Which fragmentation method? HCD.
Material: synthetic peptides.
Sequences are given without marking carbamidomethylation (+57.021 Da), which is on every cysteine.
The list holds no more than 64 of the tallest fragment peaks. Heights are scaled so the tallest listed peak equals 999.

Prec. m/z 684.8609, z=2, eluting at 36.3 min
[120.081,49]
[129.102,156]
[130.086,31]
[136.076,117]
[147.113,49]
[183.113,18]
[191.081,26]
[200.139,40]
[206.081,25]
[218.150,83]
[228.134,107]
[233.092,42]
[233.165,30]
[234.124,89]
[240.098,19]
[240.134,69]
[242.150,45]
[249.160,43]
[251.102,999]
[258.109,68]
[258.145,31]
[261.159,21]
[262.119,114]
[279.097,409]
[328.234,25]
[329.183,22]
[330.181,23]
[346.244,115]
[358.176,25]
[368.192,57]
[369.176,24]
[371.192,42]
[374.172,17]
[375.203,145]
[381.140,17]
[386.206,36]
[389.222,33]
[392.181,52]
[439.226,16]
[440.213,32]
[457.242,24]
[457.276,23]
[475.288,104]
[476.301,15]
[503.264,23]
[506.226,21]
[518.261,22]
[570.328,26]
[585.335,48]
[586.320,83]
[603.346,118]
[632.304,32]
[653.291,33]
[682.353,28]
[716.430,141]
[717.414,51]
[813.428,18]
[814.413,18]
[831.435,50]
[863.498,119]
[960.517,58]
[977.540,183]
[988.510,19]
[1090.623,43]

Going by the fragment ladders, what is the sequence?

The precursor ion at m/z 684.8609 carries charge 2+, so its neutral mass is 1367.707 Da.

The y series is read from the C-terminus and starts from water plus a proton (19.018):
y1 147.113: +128.095 = K
y2 218.150: +71.037 = A
y3 346.244: +128.094 = K
y4 475.288: +129.044 = E
y5 603.346: +128.058 = Q
y6 716.430: +113.084 = L/I
y7 863.498: +147.068 = F
y8 977.540: +114.042 = N
y9 1090.623: +113.083 = L/I
Delta (MH+ - last y): 278.09 = a gap that fits D + Y, or F + M, or M + M(+15.99) (order open)

b series, read from the N-terminus, beginning at a proton (1.007):
b2 279.097: +278.090 = a gap that fits D + Y, or F + M, or M + M(+15.99) (order open)
b3 392.181: +113.084 = L/I
b4 506.226: +114.045 = N
b5 653.291: +147.065 = F

From these steps alone: <278.090>LNFLQEKAK. Read L as L or I.

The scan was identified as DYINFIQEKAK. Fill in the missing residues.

- DY: calculated 278.090, observed 278.090
Calculated mass 1367.709 Da; observed 1367.707 Da.

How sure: very high
Assignments: 120.081 [imm(F)], 129.102 [y1-18], 130.086 [y1-17], 136.076 [imm(Y)], 147.113 [y1], 200.139 [y2-18], 218.150 [y2], 228.134 [internal IN], 233.165 [internal FI-28], 234.124 [internal NF-28], 240.098 [internal QE-18], 240.134 [internal EK-18], 242.150 [internal IQ], 251.102 [a2], 258.109 [internal QE], 258.145 [internal EK], 261.159 [internal FI], 262.119 [internal NF], 279.097 [b2], 328.234 [y3-18], 329.183 [internal EKA], 346.244 [y3], 368.192 [internal QEK-18], 371.192 [internal IQE], 374.172 [b3-18], 375.203 [internal INF], 386.206 [internal QEK], 392.181 [b3], 457.242 [internal QEKA], 457.276 [y4-18], 475.288 [y4], 503.264 [internal NFIQ], 506.226 [b4], 518.261 [internal FIQE], 585.335 [y5-18], 586.320 [y5-17], 603.346 [y5], 653.291 [b5], 716.430 [y6], 863.498 [y7], 960.517 [y8-17], 977.540 [y8], 1090.623 [y9]